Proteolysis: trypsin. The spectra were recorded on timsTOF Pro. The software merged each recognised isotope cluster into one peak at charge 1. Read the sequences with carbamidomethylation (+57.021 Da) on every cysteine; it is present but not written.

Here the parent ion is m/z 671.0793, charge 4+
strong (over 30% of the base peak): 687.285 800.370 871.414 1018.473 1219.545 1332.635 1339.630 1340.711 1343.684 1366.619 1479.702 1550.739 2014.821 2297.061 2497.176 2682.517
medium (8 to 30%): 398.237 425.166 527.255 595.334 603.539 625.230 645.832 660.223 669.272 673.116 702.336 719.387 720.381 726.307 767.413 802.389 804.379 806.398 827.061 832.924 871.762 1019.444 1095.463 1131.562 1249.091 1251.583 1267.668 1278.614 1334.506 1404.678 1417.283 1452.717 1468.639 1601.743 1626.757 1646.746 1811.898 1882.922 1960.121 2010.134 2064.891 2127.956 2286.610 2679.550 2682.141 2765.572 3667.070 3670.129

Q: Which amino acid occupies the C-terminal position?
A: It is lysine (K).

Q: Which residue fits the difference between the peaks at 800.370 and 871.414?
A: The residue mass of alanine (A) is 71.037, which matches the gap of 71.044.

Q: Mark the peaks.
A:
- y5, 687.285
- y21, 2497.176
- y8, 1018.473
- b14, 1550.739
- y7, 871.414
- b12, 1332.635
- y19, 2297.061
- y6, 800.370
- y9, 1131.562
- y4, 527.255
- y13, 1601.743
- y5-H2O, 669.272
- y10, 1278.614
- y21 2+, 1249.091
- b13 2+, 702.336

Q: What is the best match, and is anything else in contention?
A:
1. ALSLAVHCVEHDAFIFALCQDHK (0.99)

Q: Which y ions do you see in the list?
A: y4, y5, y6, y7, y8, y9, y10, y13, y19 and y21.